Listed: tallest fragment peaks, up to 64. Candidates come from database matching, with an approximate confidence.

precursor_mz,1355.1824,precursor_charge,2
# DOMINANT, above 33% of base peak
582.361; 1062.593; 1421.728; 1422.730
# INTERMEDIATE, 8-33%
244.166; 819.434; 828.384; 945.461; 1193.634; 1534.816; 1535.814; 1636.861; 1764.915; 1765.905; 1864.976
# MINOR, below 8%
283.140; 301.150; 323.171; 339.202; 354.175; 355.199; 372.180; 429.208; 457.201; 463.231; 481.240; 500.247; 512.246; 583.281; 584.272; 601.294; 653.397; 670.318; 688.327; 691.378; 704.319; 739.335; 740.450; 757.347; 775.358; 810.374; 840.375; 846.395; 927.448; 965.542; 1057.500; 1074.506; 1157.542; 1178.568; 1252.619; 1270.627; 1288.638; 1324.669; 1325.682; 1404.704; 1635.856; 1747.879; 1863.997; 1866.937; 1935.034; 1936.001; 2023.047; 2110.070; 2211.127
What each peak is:
244.166	y2+
582.361	y5+
653.397	y6+
965.542	y9+
1062.593	y10+
1193.634	y11+
1324.669	y12+
1421.728	y13+
1534.816	y14+
1635.856	y15+
1764.915	y16+
301.150	b4+
500.247	b6+
601.294	b7+
688.327	b8+
775.358	b9+
846.395	b10+
945.461	b11+
1074.506	b12+
1288.638	b14+
355.199	y3-NH3+
1404.704	y13-NH3+
1747.879	y16-NH3+
283.140	b4-H2O+
354.175	b5-H2O+
583.281	b7-H2O+
584.272	b7-NH3+
670.318	b8-H2O+
757.347	b9-H2O+
828.384	b10-H2O+
927.448	b11-H2O+
1157.542	b13-H2O+
1270.627	b14-H2O+
323.171	int. PPQ
339.202	int. PIQ
481.240	int. PPQSA
1325.682	y12+ isotope
1422.730	y13+ isotope
1535.814	y14+ isotope
1636.861	y15+ isotope
1765.905	y16+ isotope
Shortlist:
* AAASAQTSSAVETLPMMPPQSAPIQPK (confidence 0.99)
Elemental formula: C116H193N31O39S2
Monoisotopic mass: 2708.3513 Da
Mass error: -0.4 ppm
Backbone bonds with an ion: 17 of 26
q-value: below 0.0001
Protein: Treacle protein (Tcof1, O08784)
Position in protein: 937-963
Neutral mass: 2708.350 Da
Residues the ladder does not order: A1-S4, A5-Q6, P19-S21, P23-Q25, P26-K27

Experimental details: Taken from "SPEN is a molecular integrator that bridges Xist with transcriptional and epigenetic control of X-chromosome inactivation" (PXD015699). Species sampled: Mus musculus. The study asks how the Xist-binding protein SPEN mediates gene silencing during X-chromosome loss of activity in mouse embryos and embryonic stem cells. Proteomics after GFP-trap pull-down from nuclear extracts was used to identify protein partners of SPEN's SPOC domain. Experimental condition: material: nuclear extract; extract: GFP-trap immunoprecipitate. Proteolysis: trypsin. MS/MS on Q Exactive HF-X, fragmentation by HCD.